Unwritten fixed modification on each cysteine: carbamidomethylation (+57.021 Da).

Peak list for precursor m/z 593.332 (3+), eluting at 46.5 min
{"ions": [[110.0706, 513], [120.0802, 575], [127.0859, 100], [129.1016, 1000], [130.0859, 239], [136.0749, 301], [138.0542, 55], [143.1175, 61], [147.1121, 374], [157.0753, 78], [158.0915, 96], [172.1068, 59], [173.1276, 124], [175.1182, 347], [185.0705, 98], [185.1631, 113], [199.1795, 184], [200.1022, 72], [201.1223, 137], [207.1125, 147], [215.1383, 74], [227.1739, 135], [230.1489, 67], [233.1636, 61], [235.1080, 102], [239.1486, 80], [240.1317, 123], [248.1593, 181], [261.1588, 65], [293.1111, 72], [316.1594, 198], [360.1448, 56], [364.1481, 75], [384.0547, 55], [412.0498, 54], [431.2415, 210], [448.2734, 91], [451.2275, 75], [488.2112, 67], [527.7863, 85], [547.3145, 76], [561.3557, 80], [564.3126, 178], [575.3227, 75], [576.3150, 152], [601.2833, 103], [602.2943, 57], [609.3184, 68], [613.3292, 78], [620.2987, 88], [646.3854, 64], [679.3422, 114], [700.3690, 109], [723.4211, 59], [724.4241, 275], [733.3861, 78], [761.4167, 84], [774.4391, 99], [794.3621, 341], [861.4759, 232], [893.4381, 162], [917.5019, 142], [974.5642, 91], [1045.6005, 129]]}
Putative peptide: KQAYEIALHYLSLTK [99%]
Modified residues: none; Molecular formula: C83H132N20O23; Calculated mass: 1776.9774 Da; Backbone bonds with an ion: 10 of 14; Neutral mass: 1776.974 Da; Residues the ladder does not order: K1-Q2, A3-E5, S12-L13
Fragment assignments:
110.0706 imm(H)
120.0802 b2-H2O(2+)
129.1016 y1-H2O
130.0859 y1-NH3
136.0749 imm(Y)
147.1121 y1
172.1068 QA-CO internal
173.1276 LS-CO internal
200.1022 QA internal
201.1223 LS internal
207.1125 AY-CO internal
215.1383 LT internal
230.1489 y2-H2O
235.1080 AY internal
239.1486 b2-H2O
240.1317 b2-NH3
248.1593 y2
293.1111 YE internal
364.1481 AYE internal
431.2415 y7(2+)
448.2734 y4
527.7863 b9(2+)
561.3557 y5
602.2943 b5-H2O
609.3184 b10(2+)
620.2987 b5
700.3690 b12-H2O(2+)
724.4241 y6
733.3861 b6
761.4167 y13(2+)
861.4759 y7
917.5019 b8
974.5642 y8
1045.6005 y9

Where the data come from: Proteins were subjected to digestion with trypsin. Data were collected with HCD fragmentation on Orbitrap Exploris 480.